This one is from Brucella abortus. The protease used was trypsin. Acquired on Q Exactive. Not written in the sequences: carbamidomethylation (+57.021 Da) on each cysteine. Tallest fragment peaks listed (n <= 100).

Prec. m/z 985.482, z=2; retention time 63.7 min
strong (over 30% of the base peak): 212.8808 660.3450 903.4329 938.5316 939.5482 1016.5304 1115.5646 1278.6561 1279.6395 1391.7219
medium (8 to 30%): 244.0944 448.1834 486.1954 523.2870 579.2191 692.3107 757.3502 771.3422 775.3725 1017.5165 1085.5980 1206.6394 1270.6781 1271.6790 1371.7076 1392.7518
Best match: GFNEMIYVLGADHGGYVK - confident, 99%
PTMs: none
Calculated mass: 1968.9404 Da
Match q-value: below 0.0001
Protein match: Arginine--tRNA ligase (argS, Q57DN0)
Location: 348-365
Residues whose order the peaks leave open: G1-E4, G10-A11, G14-K18
Fragment matches: 523.2870 = y5; 660.3450 = y6 +H; 775.3725 = y7 +D; 903.4329 = y9 +GA; 1016.5304 = y10 +L; 1115.5646 = y11 +V; 1278.6561 = y12 +Y; 1391.7219 = y13 +I; 448.1834 = b4; 579.2191 = b5 +M; 692.3107 = b6 +I; 757.3502 = y7-H2O; 244.0944 = internal NE